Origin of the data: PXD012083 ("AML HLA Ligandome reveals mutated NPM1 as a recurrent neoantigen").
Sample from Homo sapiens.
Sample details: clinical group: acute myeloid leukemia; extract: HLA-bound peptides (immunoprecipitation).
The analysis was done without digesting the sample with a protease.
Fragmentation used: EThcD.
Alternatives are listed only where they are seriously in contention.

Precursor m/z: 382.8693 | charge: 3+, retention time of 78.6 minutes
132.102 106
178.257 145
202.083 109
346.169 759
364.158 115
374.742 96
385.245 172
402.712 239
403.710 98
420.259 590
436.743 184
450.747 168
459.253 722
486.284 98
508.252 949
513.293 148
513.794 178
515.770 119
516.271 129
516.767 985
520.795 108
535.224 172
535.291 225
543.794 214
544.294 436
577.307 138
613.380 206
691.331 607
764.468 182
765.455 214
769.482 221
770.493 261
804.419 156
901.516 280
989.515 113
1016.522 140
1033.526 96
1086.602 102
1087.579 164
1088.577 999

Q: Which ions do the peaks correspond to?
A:
132.102,y1 +L
613.380,z5
769.482,z6 +R
385.245,z6++
508.252,b8++
691.331,c5
346.169,c5++
804.419,c6 +L
402.712,c6++
459.253,c7++ +I
516.767,c8++ +D
770.493,z6+H

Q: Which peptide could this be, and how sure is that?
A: DDMRRLIDL (confidence 99%)

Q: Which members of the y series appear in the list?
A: y1.

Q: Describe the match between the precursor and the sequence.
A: The theoretical m/z is 382.8694, which gives an error of -0.2 ppm.

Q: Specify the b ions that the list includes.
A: b8.

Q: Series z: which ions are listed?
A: z5 and z6.